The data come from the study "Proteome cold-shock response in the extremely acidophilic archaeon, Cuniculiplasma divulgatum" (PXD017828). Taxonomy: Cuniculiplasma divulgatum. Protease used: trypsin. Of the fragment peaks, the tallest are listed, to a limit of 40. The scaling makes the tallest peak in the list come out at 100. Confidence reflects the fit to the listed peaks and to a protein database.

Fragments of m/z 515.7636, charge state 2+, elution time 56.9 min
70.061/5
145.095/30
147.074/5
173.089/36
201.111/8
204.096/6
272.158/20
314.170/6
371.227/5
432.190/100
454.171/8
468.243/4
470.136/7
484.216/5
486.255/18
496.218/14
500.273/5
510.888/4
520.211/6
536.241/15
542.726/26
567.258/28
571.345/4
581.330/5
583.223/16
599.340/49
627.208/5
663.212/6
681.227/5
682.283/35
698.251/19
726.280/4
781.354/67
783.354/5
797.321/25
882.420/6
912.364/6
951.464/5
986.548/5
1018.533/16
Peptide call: TAVVDIPMGGA (firm, 99%)
Monoisotopic mass: 1029.5165 Da | Mass error: -3.7 ppm | Explained intensity: 45% | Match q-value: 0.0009 | Taxon: Cuniculiplasma divulgatum | Measured neutral mass: 1029.513 Da | Termini: one end was not made by the enzyme | Residues the ladder does not order: T1-A2, P7-M8, G10-A11
Annotated peaks:
145.10	a2
147.07	y2
173.09	b2
204.10	y3
272.16	b3
314.17	VVD internal
371.23	b4
432.19	y5
468.24	b5-H2O
486.26	b5
571.35	a6
581.33	b6-H2O
599.34	b6